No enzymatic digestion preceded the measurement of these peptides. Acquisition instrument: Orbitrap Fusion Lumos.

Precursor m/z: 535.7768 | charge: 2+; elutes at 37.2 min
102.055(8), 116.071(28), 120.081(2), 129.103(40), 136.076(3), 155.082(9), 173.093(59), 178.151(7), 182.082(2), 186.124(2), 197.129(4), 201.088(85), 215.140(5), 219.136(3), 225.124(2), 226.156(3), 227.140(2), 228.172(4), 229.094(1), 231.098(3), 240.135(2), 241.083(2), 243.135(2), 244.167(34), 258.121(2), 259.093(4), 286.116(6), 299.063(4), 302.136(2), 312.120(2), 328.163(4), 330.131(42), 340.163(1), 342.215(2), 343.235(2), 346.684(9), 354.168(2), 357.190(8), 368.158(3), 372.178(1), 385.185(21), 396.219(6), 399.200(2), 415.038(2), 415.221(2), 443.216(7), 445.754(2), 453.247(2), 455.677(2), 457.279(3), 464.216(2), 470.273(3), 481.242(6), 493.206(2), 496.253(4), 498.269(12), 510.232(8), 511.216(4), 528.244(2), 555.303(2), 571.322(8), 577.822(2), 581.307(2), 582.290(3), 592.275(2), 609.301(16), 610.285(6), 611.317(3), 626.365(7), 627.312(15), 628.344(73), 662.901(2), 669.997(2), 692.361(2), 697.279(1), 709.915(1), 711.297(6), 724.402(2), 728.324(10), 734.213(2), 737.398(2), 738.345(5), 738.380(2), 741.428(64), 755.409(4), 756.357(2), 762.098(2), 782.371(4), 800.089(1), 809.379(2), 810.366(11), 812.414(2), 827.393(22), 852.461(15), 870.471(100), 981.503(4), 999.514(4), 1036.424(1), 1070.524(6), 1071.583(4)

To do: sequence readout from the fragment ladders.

The precursor, m/z 535.7768 with charge state 2+, has neutral mass 1069.539 Da.

Reading from the C-terminal end, the y series starts at water plus a proton (19.018):
y1 116.071: +97.053 = P
y2 244.167: +128.096 = K
y3 343.235: +99.068 = V
y4 457.279: +114.044 = N
y5 571.322: +114.043 = N
y6 628.344: +57.022 = G
y7 741.428: +113.084 = L/I
y8 870.471: +129.043 = E
y9 999.514: +129.043 = E
MH+ minus the last y ion: 71.03 = A

Series: b; read from: N-terminus; start: a proton (1.007):
b2 201.088: +200.081 = possibly A + E, or C + P (order not shown)
b3 330.131: +129.043 = E
b4 443.216: +113.085 = L/I
b? 728.324: +285.108 = an unresolved gap
b? 827.393: +99.069 = V
Subtracting water and the last b ion from MH+: 225.14 = possibly K + P (order not shown)

It matches AEELGNNVKP, which is 1069.540 Da by calculation. Telling L from I takes more than these masses.

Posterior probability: 99%
Fragment annotation: 102.055 imm E, 116.071 y1, 173.093 a2, 201.088 b2, 215.140 internal EL-CO, 225.124 internal EL-H2O, 226.156 y2-H2O, 227.140 y2-NH3, 228.172 internal VK, 229.094 internal NN, 231.098 internal EE-CO, 241.083 internal EE-H2O, 243.135 internal EL, 244.167 y2, 259.093 internal EE, 286.116 internal GNN, 302.136 a3, 312.120 b3-H2O, 328.163 internal NNV, 330.131 b3, 342.215 internal NVK, 343.235 y3, 354.168 internal EEL-H2O, 372.178 internal EEL, 385.185 internal GNNV, 399.200 internal LGNN, 415.221 a4, 443.216 b4, 457.279 y4, 571.322 y5, 611.317 y6-NH3, 628.344 y6, 711.297 b7-NH3, 724.402 y7-NH3, 728.324 b7, 741.428 y7, 809.379 b8-H2O, 810.366 b8-NH3, 827.393 b8, 852.461 y8-H2O, 870.471 y8, 981.503 y9-H2O, 999.514 y9